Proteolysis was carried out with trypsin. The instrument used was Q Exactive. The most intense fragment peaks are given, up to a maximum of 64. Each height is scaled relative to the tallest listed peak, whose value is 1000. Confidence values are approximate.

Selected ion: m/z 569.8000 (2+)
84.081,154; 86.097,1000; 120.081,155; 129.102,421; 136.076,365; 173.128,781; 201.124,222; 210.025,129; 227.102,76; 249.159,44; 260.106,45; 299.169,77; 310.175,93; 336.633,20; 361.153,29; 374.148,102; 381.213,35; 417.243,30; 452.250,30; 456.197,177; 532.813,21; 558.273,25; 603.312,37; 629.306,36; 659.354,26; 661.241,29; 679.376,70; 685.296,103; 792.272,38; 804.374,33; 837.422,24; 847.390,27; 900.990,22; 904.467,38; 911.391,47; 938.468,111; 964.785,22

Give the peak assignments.
* 310.175 = y2+
* 381.213 = y3+
* 452.250 = y4+
* 679.376 = y6+
* 938.468 = y8+
* 201.124 = b2+
* 361.153 = b3+
* 173.128 = a2+
* 260.106 = int. VC[Carbamidomethyl]
* 299.169 = int. NIA
* 374.148 = int. C[Carbamidomethyl]VN
* 84.081 = Imm-K-NH3
* 86.097 = Imm-L/I
* 136.076 = Imm-Y

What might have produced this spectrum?
TVC[Carbamidomethyl]VNIAAKY (very strong, 99%)